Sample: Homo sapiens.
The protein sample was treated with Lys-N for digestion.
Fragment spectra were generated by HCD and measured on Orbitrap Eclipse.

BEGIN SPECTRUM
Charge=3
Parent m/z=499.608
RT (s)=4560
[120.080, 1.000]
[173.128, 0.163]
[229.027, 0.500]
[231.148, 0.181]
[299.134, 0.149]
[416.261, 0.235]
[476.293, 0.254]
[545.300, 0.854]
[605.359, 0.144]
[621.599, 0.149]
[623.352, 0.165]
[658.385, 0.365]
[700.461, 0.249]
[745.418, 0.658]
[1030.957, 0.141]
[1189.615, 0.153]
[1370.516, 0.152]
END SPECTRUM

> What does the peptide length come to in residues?
The peptide has 12 residues.

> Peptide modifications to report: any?
No, there is none to report.

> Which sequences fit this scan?
1. KTVFFESLERQL	0.99

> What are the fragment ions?
416.261 → y_3
545.300 → y_4
658.385 → y_5
745.418 → y_6
623.352 → b_5
120.080 → imm F

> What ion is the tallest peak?
The ion imm F gives the peak at m/z 120.080; it corresponds to the immonium ion of phenylalanine.

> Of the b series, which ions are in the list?
b5.

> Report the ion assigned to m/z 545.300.
At m/z 545.300 the ion is y_4, which denotes the last 4 residues (ERQL), charge 1+.

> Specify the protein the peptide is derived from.
Ubiquitin-like modifier-activating enzyme 6 (UBA6, A0AVT1), residues 295 to 306.